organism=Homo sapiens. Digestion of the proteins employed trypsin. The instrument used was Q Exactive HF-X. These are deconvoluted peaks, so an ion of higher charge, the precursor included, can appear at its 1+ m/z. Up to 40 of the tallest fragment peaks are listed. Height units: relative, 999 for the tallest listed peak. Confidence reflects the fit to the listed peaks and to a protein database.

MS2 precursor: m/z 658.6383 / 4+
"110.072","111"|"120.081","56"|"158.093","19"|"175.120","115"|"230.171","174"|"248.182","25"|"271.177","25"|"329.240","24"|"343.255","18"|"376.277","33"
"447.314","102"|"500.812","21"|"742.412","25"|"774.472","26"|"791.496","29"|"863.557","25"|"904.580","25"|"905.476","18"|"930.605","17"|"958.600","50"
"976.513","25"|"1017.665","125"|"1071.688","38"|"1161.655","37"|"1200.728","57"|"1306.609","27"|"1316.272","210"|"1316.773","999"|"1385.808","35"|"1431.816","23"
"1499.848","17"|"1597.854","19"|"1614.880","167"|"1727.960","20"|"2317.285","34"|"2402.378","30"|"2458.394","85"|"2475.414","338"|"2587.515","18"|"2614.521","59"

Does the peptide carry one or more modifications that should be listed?
Yes, record a TMT 6/10/11-plex tag on the N-terminus, a TMT 6/10/11-plex tag on K3 and a TMT 6/10/11-plex tag on K16.

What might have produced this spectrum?
1) [TMT6plex]-LEK[TMT6plex]ELENANDLLSATK[TMT6plex]R (confidence 99%)

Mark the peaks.
precursor^2+ at 1316.272, intact tag at 230.171, b10 at 1614.880, y7 at 1017.665, y1 at 175.120, b6 at 1200.728, b4 at 958.600, b5 at 1071.688, b8 at 1385.808, y5 at 791.496, y5-NH3 at 774.472, y6 at 904.580, y11 at 1431.816, b11 at 1727.960, b10-NH3 at 1597.854, y1-NH3 at 158.093, b1 at 343.255, b9 at 1499.848, a4 at 930.605

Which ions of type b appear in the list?
b1, b4, b5, b6, b8, b9, b10 and b11.

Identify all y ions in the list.
y1, y5, y6, y7 and y11.

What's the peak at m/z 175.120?
The signal at m/z 175.120 is annotated y1: the last residue (R), charge 1+.